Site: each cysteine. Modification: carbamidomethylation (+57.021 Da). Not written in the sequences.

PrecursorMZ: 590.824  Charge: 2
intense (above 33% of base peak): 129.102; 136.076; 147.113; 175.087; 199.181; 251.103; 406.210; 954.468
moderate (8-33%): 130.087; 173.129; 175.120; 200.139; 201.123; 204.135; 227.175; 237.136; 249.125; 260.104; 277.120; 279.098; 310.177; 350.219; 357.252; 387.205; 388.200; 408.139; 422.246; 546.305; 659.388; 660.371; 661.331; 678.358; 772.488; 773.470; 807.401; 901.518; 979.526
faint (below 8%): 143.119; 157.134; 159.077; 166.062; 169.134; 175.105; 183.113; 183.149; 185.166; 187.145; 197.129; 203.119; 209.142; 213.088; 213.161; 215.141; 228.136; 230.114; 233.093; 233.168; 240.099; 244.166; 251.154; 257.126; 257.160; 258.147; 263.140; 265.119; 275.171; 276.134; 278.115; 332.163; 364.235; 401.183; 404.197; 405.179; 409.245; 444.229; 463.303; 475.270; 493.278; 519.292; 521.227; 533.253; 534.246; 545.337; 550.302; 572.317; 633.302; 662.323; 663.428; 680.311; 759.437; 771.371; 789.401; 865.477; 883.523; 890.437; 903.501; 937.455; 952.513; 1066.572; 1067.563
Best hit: LIFEQQFQK (prob. 0.99)
Modified residues: none; Chemical formula: C56H85N13O15; Share of listed intensity explained: 32%; Backbone bonds with an ion: 8 of 8; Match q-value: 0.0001
Annotated peaks:
- y1-H2O+, 129.10
- y1-NH3+, 130.09
- y1+, 147.11
- a2+, 199.18
- b2+, 227.18
- y2-H2O+, 257.16
- y2-NH3+, 258.15
- y2+, 275.17
- y6++, 404.20
- int(FEQ), 405.18
- y3+, 422.25
- y4+, 550.30
- y5-NH3+, 661.33
- y5+, 678.36
- y6-H2O+, 789.40
- y6+, 807.40
- y7-NH3+, 937.46
- y7+, 954.47
- y8+, 1067.56
Probably mixed in: DYELLHVYK, charge 2, m/z 590.31; its peaks: b2+ 279.10, y2+ 310.18, b3+ 408.14, y3+ 409.25, b4+ 521.23, y4+ 546.31, y5+ 659.39, b6+ 771.37, y7+ 901.52

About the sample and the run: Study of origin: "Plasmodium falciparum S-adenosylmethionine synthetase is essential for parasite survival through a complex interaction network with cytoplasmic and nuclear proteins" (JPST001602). Recorded for this sample: organism: Plasmodium falciparum; strain: NF54; extract: streptavidin pull-down of biotinylated proteins; method: nanoLC-MS/MS Orbitrap Exploris 480 DDA positive mode. Protein cleavage by trypsin. Spectra were acquired by HCD fragmentation.